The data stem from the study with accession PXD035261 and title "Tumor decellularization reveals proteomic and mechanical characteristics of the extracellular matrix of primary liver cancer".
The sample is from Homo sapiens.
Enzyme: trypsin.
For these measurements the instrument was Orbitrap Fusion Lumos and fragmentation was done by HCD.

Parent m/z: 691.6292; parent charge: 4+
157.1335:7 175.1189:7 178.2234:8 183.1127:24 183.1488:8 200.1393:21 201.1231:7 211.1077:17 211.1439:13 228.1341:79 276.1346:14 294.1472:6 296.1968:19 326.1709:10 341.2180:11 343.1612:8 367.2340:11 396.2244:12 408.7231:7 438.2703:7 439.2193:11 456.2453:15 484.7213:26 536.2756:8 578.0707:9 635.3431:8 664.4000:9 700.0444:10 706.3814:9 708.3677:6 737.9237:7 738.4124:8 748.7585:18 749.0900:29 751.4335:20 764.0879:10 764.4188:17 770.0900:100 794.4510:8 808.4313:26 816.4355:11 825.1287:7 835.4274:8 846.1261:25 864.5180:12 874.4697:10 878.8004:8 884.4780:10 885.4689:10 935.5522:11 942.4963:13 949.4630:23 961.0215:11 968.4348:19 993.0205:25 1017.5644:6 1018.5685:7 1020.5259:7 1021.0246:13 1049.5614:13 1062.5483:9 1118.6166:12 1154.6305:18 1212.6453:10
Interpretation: LNLDPLITHTLNLDKINEAVELM(+15.99)K
Match probability: 99%
Calculated mass: 2762.4888 Da
Precursor error: -0.4 ppm
Share of listed intensity explained: 58%
Backbone bonds with an ion: 15 of 23
From protein: Alcohol dehydrogenase 6 (ADH6, P28332)
Protein's organism: Homo sapiens
Residues the ladder does not order: L1-N2, P5-L6, L11-K15, E21-L22, M23-K24
What each peak is: 183.1488: int(PL-CO) | 200.1393: a2 | 211.1077: b2-NH3 | 211.1439: int(PL) | 228.1341: b2 | 276.1346: y2-H2O | 294.1472: y2 | 326.1709: int(LDP) | 341.2180: b3 | 343.1612: int(NLD) | 439.2193: b4-NH3 | 456.2453: b4 | 536.2756: y4 | 635.3431: y5 | 700.0444: y18+++ | 706.3814: y6 | 770.0900: y20+++ | 808.4313: y21+++ | 835.4274: y7 | 846.1261: y22+++ | 885.4689: y8-CH4SO | 942.4963: y16++ | 949.4630: y8 | 961.0215: y17-CH4SO++ | 993.0205: y17++ | 1017.5644: b9 | 1018.5685: b9 isotope | 1049.5614: y18++ | 1062.5483: y9 | 1118.6166: b10 | 1154.6305: y20++